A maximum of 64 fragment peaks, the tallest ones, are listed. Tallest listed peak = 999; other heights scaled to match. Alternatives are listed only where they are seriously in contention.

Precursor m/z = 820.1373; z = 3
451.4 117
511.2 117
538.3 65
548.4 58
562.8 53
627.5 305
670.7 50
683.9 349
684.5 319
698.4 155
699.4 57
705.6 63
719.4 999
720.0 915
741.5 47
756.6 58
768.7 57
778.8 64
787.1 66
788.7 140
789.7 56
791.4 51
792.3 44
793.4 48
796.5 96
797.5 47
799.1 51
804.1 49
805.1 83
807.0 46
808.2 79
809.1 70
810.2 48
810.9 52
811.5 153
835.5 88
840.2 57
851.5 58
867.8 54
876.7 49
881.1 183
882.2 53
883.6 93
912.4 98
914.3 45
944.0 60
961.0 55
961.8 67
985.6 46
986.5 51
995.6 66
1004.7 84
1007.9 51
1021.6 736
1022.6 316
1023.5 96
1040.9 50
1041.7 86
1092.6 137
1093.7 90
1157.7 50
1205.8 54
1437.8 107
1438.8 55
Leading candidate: (tmtpro)-VSPHASLQELAPIIC(cam)SK(tmtpro) [secure, 99%]
Modifications: a TMTpro tag on the N-terminus, carbamidomethylation on C15 and a TMTpro tag on K17; Molecular formula: C97[13C]14H186N24[15N]4O31S; Monoisotopic mass: 2457.3911 Da; Mass error: -0.4 ppm; Matched intensity: 58%; Cleavages seen: 10 of 16; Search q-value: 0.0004; From protein: Cordon-bleu protein-like 1 (COBLL1, Q53SF7); Residues: 163-179; Species: Homo sapiens; Residues the ladder does not order: V1-A5, L7-Q8, P12-I13
Marked peaks: 451.4 -> y1, 511.2 -> y6++, 538.3 -> y2, 562.8 -> b8++, 627.5 -> b9++, 683.9 -> b10++, 698.4 -> y3, 699.4 -> y3 iso1, 719.4 -> b11++, 788.7 -> y11++, 793.4 -> y4-H2O, 796.5 -> b5, 797.5 -> b5 iso1, 811.5 -> y4, 881.1 -> b14++, 883.6 -> b6, 961.0 -> b15++, 995.6 -> b16-H2O++, 1004.7 -> b16++, 1021.6 -> y6, 1022.6 -> y6 iso1, 1092.6 -> y7, 1093.7 -> y7 iso1, 1205.8 -> y8, 1437.8 -> b11, 1438.8 -> b11 iso1

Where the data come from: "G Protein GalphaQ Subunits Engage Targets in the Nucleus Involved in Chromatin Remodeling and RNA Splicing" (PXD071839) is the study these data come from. The origin of the sample is Homo sapiens. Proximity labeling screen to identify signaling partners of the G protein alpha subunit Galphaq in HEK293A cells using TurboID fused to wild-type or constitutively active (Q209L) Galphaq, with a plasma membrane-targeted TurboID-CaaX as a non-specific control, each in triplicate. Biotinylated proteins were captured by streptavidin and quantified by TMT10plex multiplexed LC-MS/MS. Experimental condition: strain: HEK293A; material: cells; extract: streptavidin pulldown of biotinylated proteins; multiplexed conditions: Galphaq(Q209L)-TurboID, Galphaq(wild type)-TurboID, TurboID-CaaX control. Cleavage enzyme: trypsin. Acquired on Orbitrap Fusion with CID. MS2 resolution: low (0.5 m/z tolerance).